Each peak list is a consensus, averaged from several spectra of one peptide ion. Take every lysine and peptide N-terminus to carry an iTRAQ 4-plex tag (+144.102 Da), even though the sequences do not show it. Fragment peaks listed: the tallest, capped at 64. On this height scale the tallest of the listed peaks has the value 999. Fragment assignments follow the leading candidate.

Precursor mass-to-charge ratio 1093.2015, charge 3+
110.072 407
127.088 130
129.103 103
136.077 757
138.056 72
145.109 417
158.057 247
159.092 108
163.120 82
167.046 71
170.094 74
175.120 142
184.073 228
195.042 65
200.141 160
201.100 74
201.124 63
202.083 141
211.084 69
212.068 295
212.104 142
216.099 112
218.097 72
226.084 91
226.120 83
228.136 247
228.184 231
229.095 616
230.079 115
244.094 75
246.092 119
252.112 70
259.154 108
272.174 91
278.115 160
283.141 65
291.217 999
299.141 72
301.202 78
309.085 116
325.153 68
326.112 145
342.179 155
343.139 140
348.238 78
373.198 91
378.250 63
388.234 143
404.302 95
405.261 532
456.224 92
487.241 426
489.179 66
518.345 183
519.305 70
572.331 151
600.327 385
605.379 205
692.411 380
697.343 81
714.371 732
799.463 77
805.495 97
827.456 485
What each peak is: 291.217 is y1 | 136.077 is imm Y | 714.371 is b5 | 229.095 is int NN | 405.261 is y2 | 827.456 is b6 | 487.241 is b3 | 145.109 is whole tag | 600.327 is b4 | 692.411 is y5 | 228.136 is int NI | 605.379 is y4 | 518.345 is y3 | 200.141 is int NI-28 | 278.115 is int YN | 342.179 is int NNI | 572.331 is a4 | 388.234 is y2-17 | 343.139 is int NNN | 246.092 is int NM | 259.154 is b1 | 805.495 is y6 | 456.224 is int NNIN | 373.198 is b2 | 697.343 is b5-17 | 799.463 is a6 | 201.100 is int NN-28 | 218.097 is int NM-28 | 201.124 is int IS
Possible identities: {"NNNINIYNNNINMYYNNNNISSLNK": "99%"}
Molecular formula: C134[13C]6H217N41[15N]2O46S
Share of listed intensity explained: 66%
Cleavages seen: 12 of 24
Stretches of unproven order: Y7-N19

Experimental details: Material from Plasmodium falciparum was analysed. The technique used to fragment the peptides was HCD.